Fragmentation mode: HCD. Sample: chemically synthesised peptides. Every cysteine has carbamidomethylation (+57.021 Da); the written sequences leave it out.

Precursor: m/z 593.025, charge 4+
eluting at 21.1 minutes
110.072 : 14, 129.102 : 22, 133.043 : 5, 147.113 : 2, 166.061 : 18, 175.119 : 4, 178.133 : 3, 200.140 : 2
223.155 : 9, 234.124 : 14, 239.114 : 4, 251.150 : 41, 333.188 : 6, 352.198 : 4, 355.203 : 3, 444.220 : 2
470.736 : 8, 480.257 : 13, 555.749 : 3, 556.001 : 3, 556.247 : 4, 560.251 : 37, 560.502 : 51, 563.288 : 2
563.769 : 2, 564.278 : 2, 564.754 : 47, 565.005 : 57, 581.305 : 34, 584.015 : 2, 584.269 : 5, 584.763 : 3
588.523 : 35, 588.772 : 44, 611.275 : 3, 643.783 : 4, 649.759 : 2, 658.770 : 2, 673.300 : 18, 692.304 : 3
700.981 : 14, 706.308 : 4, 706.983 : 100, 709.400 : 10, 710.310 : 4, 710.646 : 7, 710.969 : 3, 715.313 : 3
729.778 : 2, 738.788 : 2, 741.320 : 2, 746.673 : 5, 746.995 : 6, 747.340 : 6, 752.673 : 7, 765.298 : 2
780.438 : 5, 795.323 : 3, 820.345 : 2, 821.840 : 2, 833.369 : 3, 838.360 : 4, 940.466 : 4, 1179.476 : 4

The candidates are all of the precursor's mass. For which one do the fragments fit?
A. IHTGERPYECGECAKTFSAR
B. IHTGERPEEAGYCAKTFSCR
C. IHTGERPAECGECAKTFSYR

Candidate A: IHTGERPYECGECAKTFSAR.

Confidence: near certain
Peak annotations:
- 706.983: y18^3
- 565.005: y19^4 13C
- 564.754: y19^4
- 588.772: parent-17^4
- 251.150: b2
- 588.523: parent-18^4
- 581.305: y5
- 673.300: y17^3
- 110.072: H immonium
- 480.257: y4
- 709.400: y6
- 223.155: a2
- 470.736: y8^2
- 752.673: y19^3
- 333.188: y3
- 780.438: y7
- 133.043: C(cam) immonium
- 239.114: int HT
- 643.783: y11^2
- 175.119: y1
- 352.198: b3
- 706.308: b12-18^2
- 838.360: y14^2
- 940.466: y8
- 715.313: b12^2
- 355.203: y6^2
- 611.275: y15^3
- 795.323: b13^2
- 444.220: int TGER
- 564.278: y5-17
- 200.140: int AK
- 563.769: y10^2
- 563.288: y5-18
- 821.840: b14-18^2